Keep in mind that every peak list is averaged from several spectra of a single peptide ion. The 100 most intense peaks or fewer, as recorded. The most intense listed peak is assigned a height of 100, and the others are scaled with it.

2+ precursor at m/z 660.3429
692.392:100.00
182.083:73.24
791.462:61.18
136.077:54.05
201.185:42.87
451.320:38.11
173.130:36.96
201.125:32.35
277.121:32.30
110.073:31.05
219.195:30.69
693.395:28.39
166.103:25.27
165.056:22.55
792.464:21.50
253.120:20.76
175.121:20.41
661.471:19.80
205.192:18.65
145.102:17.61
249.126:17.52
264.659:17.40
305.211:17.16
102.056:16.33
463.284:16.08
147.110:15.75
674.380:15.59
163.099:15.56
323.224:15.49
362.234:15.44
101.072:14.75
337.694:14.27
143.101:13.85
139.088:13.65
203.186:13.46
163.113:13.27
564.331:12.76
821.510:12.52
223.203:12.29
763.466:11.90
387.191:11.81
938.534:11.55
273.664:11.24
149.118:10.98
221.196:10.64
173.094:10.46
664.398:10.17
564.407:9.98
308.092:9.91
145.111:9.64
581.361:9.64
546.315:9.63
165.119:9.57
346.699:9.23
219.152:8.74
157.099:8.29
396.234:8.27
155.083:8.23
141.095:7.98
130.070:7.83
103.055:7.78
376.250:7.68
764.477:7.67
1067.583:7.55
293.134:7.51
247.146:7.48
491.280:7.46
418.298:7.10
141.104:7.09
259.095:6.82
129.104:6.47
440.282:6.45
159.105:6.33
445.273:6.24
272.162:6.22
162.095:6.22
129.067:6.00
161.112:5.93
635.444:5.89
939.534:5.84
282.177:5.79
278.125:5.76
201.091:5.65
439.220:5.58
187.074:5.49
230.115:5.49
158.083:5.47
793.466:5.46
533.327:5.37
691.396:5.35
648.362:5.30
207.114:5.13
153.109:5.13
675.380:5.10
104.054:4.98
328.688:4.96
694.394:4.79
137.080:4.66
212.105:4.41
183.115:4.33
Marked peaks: 182.083 -> y1 +Y, 253.120 -> y2 +A, 362.234 -> b1 +(itraq8)-G, 463.284 -> b2 +T, 564.331 -> b3 +T, 692.392 -> b4 +Q, 791.462 -> b5 +V, 938.534 -> b6 +F, 1067.583 -> b7 +E, 445.273 -> b2-H2O, 546.315 -> b3-H2O, 674.380 -> b4-H2O, 664.398 -> a4, 763.466 -> a5, 101.072 -> immonium Q, 102.056 -> immonium E, 136.077 -> immonium Y, 305.211 -> whole tag, 137.080 -> immonium Y M+1, 675.380 -> b4-H2O M+1, 693.395 -> b4 M+1, 694.394 -> b4 M+2, 764.477 -> a5 M+1, 792.464 -> b5 M+1, 793.466 -> b5 M+2, 939.534 -> b6 M+1
Rank 1: (itraq8)-GTTQVFEAY - near certain
Chemical formula: C53[13C]7H90N13[15N]O19
Matched intensity: 38%
Backbone bonds with an ion: 8 of 8
Organism: Escherichia coli
Residues the ladder does not order: none

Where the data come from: This one is from Escherichia coli. The fragmentation method was HCD.